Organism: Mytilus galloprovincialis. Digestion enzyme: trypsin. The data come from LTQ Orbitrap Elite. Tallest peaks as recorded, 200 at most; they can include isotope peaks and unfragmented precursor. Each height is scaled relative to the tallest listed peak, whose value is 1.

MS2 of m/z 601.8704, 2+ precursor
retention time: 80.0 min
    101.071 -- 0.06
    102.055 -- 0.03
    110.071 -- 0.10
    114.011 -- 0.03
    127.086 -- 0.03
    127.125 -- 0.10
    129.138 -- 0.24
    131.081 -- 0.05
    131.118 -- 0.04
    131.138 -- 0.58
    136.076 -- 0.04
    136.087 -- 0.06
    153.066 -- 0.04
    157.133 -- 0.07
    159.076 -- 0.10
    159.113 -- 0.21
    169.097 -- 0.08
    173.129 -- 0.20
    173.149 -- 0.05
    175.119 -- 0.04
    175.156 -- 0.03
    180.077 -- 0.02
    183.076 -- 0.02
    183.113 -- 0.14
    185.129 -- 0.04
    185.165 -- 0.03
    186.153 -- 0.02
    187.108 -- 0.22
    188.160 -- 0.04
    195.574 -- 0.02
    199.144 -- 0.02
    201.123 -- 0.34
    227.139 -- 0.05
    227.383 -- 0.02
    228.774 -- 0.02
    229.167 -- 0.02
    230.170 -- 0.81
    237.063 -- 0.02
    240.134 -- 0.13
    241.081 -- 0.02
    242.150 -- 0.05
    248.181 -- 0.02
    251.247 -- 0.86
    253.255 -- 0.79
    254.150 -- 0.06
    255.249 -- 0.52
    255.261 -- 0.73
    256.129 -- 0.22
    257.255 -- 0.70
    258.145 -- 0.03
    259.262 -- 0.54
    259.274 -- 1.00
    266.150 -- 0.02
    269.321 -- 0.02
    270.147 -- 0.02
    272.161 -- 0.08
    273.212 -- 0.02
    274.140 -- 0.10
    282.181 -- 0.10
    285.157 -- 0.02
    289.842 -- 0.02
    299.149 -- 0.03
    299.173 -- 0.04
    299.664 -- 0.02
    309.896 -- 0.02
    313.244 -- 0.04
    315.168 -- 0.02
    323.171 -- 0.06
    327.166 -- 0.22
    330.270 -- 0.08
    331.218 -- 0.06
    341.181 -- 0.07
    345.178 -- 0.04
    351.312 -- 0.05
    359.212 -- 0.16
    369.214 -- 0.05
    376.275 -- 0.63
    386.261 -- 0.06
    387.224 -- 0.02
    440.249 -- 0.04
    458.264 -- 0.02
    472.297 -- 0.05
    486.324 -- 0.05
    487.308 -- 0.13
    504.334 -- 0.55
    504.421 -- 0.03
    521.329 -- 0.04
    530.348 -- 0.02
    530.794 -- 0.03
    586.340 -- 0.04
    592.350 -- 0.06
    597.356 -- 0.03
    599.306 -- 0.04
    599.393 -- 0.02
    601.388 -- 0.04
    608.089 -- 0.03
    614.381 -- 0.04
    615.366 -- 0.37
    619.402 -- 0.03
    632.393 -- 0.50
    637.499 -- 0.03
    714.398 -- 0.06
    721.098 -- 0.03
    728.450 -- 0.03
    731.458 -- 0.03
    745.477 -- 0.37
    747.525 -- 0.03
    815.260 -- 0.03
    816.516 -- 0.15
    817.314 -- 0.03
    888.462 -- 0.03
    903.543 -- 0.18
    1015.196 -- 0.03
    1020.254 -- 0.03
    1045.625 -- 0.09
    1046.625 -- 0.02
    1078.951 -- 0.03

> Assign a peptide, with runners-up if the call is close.
  ISVSALQQK[TMT6plex] (confidence 99%)

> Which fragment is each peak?
tag ion at 230.170; y1 at 376.275; reporter ion at 131.138; y2 at 504.334; y3 at 632.393; y4 at 745.477; y3-NH3 at 615.366; b2 at 201.123; reporter ion at 129.138; internal SVS-H2O at 256.129; a2 at 173.129; y6 at 903.543; y5 at 816.516; b2-H2O at 183.113; internal VSA-H2O at 240.134; y2-NH3 at 487.308; internal SVS at 274.140; b3-H2O at 282.181; reporter ion at 127.125; internal SAL at 272.161; internal SAL-H2O at 254.150; imm. Q at 101.071; b4-H2O at 369.214; y2-H2O at 486.324; internal SVSA at 345.178; b5-H2O at 440.249; y3-H2O at 614.381; y4-NH3 at 728.450; internal VSA at 258.145; b5 at 458.264; b4 at 387.224

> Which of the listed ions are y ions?
y1, y2, y3, y4, y5 and y6.

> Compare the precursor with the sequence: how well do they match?
The calculated m/z is 601.8689, so the error is +2.4 ppm.

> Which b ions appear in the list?
b2, b4 and b5.